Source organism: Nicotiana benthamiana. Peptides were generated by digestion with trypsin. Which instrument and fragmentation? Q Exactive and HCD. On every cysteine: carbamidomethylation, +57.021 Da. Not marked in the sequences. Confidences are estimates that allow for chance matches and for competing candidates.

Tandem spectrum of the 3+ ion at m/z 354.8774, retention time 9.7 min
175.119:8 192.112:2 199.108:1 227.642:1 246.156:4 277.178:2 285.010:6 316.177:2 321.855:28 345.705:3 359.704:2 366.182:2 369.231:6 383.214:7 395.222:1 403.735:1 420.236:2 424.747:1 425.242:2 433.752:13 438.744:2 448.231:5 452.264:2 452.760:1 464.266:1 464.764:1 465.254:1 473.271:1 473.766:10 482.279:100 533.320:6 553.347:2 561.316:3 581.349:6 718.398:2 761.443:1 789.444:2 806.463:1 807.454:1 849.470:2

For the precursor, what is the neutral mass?
1061.610 Da, where the mass equals 3 times (m/z − 1.00728).

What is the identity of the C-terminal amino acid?
The residue is arginine (R).

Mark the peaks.
y1 = 175.12, y3++ = 192.11, y2 = 246.16, y8+++ = 321.86, y6++ = 369.23, y3 = 383.21, y7-H2O++ = 424.75, y7-NH3++ = 425.24, y7++ = 433.75, b4-H2O = 464.27, y8-H2O++ = 473.27, y8-NH3++ = 473.77, b4 = 482.28, a5 = 553.35, b5 = 581.35, internal PERVVH = 718.40, y7-NH3 = 849.47

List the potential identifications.
VPERVVHAR (confident, 99%)